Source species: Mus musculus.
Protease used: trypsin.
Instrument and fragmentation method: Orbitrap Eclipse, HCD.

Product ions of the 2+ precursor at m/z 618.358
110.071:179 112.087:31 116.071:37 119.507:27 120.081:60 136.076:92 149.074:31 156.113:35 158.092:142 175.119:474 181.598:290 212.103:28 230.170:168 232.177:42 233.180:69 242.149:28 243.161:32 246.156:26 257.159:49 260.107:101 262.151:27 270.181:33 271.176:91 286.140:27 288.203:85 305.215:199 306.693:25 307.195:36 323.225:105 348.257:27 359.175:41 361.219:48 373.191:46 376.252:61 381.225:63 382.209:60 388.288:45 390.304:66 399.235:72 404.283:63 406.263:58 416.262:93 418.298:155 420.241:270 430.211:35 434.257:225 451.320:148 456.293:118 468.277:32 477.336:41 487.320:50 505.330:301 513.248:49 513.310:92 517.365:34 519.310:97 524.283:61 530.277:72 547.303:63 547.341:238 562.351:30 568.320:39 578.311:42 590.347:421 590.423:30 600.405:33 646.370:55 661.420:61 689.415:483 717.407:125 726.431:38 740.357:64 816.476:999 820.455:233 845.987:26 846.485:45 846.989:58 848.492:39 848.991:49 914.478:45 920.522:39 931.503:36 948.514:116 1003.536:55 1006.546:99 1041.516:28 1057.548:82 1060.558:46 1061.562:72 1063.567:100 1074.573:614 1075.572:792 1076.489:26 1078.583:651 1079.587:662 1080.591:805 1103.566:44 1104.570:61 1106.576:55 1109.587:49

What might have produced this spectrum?
1. [TMTpro]-DVAVMQLR 0.99

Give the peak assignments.
175.119 [y(1)], 288.203 [y(2)], 416.262 [y(3)], 547.303 [y(4)], 646.370 [y(5)], 717.407 [y(6)], 816.476 [y(7)], 420.241 [b(1)], 519.310 [b(2)], 590.347 [b(3)], 689.415 [b(4)], 820.455 [b(5)], 948.514 [b(6)], 158.092 [y(1)-NH3], 271.176 [y(2)-NH3], 399.235 [y(3)-NH3], 530.277 [y(4)-NH3], 562.351 [a(3)], 661.420 [a(4)], 920.522 [a(6)], 270.181 [int. VAV], 359.175 [int. VMQ], 373.191 [int. MQL], 430.211 [int. AVMQ], 112.087 [imm(R-NH3)], 305.215 [whole tag]

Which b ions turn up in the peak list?
b1, b2, b3, b4, b5 and b6.